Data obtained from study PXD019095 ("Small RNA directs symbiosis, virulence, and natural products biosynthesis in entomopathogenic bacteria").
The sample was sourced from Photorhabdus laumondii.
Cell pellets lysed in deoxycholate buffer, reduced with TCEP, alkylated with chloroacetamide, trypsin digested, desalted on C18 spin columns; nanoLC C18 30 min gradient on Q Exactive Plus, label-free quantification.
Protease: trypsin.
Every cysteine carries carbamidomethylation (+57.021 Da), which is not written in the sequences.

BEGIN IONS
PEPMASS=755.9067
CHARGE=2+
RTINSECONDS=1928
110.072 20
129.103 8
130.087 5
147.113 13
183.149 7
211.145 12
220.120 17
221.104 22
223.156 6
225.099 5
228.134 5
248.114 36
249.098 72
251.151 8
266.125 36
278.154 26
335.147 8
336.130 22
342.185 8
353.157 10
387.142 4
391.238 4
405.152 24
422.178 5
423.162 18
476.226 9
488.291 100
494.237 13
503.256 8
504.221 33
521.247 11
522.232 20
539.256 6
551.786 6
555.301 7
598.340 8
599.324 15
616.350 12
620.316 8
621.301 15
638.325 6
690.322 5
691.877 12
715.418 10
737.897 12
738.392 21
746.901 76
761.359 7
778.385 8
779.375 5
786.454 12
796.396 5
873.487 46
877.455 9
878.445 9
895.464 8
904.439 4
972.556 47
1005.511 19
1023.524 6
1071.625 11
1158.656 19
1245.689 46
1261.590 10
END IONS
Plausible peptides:
1) QHSSVVSAVQPLMK - firm
Mass error: +1.0 ppm
Explained intensity: 81%
Bond coverage: 13 of 13
Protein match: Ketol-acid reductoisomerase (NADP(+)) (ilvC, Q7MYK9)
Precursor neutral mass: 1509.799 Da
Stretches of unproven order: none
Peak assignments:
y1 +K: 147.113
y2 +M: 278.154
y3 +L: 391.238
y4 +P: 488.291
y5 +Q: 616.350
y6 +V: 715.418
y7 +A: 786.454
y8 +S: 873.487
y9 +V: 972.556
y10 +V: 1071.625
y11 +S: 1158.656
y12 +S: 1245.689
y13²⁺ +H: 691.877
b2 +QH: 266.125
b3 +S: 353.157
b5 +SV: 539.256
b6 +V: 638.325
b8 +SA: 796.396
b9 +V: 895.464
b10 +Q: 1023.524
y1-H2O: 129.103
y1-NH3: 130.087
y5-NH3: 599.324
b2-H2O: 248.114
b2-NH3: 249.098
b3-H2O: 335.147
b3-NH3: 336.130
b4-H2O: 422.178
b4-NH3: 423.162
b5-H2O: 521.247
b5-NH3: 522.232
b6-H2O: 620.316
b6-NH3: 621.301
b8-H2O: 778.385
b8-NH3: 779.375
b9-H2O: 877.455
b9-NH3: 878.445
b10-H2O: 1005.511
b10-H2O²⁺: 503.256
b11-H2O²⁺: 551.786
p-H2O²⁺: 746.901
int. PL-CO: 183.149
int. PL: 211.145
int. HS: 225.099
int. VQ: 228.134
int. PLM: 342.185
imm. H: 110.072